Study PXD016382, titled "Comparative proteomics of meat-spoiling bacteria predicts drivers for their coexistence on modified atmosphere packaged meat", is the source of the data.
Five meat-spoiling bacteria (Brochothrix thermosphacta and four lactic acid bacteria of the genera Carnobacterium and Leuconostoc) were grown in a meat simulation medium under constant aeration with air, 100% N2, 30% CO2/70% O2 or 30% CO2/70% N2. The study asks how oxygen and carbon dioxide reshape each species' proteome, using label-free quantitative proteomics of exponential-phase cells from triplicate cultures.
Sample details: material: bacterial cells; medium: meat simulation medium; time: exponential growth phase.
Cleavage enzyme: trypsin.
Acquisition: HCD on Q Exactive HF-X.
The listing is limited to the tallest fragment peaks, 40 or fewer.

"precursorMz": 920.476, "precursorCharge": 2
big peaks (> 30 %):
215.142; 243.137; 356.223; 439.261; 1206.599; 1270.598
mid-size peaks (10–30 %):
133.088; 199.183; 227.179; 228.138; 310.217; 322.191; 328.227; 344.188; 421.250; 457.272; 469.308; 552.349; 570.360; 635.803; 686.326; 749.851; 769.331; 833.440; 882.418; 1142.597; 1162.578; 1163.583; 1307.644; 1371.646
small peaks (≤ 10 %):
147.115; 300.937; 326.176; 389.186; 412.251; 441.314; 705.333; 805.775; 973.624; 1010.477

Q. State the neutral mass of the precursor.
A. The neutral mass is 1838.937 Da, from (m/z − 1.00728) × 2.

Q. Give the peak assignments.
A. b2 243.137; b3 356.223; y10 1270.598; y10-CH4SO 1206.599; a2 215.142; int. IN 228.138; int. ELLT 457.272; y10 2+ 635.803; y11 1371.646; a3 328.227; y11-CH4SO 1307.644; y6 769.331; y11 2+ 686.326; int. LL 227.179; b5 570.360; b5-H2O 552.349; b4 469.308; y7 882.418; int. LL-CO 199.183; y6-CH4SO 705.333; a4 441.314; y8 1010.477; y1 147.115; int. PYQ 389.186

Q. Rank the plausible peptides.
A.
1) IELLTPYQINM[Oxidation]DM[Oxidation]VK (0.99)

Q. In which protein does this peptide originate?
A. Ornithine carbamoyltransferase (argF, A0AAW8R9Z6, Carnobacterium divergens), residues 247 to 261.

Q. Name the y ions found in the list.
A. y1, y6, y7, y8, y10 and y11.

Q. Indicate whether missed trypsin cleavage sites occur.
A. None were missed.

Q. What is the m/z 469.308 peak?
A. m/z: 469.308 | Ion: b4 | Description: the first 4 residues (IELL), charge 1+